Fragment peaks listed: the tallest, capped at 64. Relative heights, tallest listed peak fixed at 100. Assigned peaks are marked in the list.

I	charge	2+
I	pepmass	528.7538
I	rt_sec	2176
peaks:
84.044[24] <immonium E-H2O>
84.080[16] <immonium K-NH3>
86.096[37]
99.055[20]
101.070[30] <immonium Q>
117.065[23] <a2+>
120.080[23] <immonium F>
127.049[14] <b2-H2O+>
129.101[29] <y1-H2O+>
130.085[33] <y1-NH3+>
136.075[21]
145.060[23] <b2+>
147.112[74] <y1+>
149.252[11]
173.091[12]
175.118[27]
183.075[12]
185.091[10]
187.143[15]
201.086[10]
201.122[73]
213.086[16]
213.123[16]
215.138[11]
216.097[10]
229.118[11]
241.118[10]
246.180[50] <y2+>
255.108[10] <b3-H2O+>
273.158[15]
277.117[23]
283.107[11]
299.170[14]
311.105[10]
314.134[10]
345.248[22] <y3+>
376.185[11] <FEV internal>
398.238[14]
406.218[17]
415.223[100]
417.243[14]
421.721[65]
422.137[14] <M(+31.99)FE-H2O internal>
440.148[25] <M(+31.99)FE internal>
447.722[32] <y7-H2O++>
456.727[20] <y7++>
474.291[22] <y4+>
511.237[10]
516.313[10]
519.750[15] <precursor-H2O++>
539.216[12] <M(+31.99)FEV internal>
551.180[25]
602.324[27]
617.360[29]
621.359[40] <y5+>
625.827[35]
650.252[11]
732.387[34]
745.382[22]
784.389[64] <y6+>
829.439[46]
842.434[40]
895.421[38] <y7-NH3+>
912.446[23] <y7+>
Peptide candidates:
  GSQM(+31.99)FEVVK | 90%
PTMs: dioxidation on M4 | Calculated monoisotopic mass: 1055.4957 Da | Precursor mass error: -2.6 ppm | Backbone bonds with an ion: 7 of 8 | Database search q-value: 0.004 | Protein: A-type ATP synthase subunit A (atpA, Q6LYE7) | Protein positions: 21-29 | Precursor neutral mass: 1055.493 Da

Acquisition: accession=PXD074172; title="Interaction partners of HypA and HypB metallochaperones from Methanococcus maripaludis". The sample material stems from Methanococcus maripaludis. Conditions of this sample: material: Strep-Tactin affinity-purified protein complexes. The enzyme used for digestion was trypsin. Instrument used: Orbitrap Fusion Lumos.